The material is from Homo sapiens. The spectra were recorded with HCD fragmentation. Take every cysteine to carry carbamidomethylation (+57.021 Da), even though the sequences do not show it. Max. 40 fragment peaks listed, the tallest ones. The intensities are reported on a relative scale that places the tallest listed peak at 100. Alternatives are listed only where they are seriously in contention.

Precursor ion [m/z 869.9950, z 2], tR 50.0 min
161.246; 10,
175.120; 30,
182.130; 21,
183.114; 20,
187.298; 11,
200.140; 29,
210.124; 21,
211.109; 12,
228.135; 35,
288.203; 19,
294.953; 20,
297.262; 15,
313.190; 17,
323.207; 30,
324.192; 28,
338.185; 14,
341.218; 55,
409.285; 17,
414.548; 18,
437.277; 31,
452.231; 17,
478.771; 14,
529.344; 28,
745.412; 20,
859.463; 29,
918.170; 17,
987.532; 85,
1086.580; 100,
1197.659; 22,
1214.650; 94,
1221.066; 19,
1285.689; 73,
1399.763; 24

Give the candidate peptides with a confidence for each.
1) QVLLAQVQNSEQLLR [99%]

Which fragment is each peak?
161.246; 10 none,
175.120; 30 y1,
182.130; 21 none,
183.114; 20 none,
187.298; 11 none,
200.140; 29 a2,
210.124; 21 b2-H2O,
211.109; 12 b2-NH3,
228.135; 35 b2,
288.203; 19 y2,
294.953; 20 none,
297.262; 15 none,
313.190; 17 none,
323.207; 30 b3-H2O,
324.192; 28 b3-NH3,
338.185; 14 none,
341.218; 55 b3,
409.285; 17 none,
414.548; 18 none,
437.277; 31 b4-NH3,
452.231; 17 none,
478.771; 14 none,
529.344; 28 y4,
745.412; 20 y6,
859.463; 29 y7,
918.170; 17 none,
987.532; 85 y8,
1086.580; 100 y9,
1197.659; 22 none,
1214.650; 94 y10,
1221.066; 19 none,
1285.689; 73 y11,
1399.763; 24 none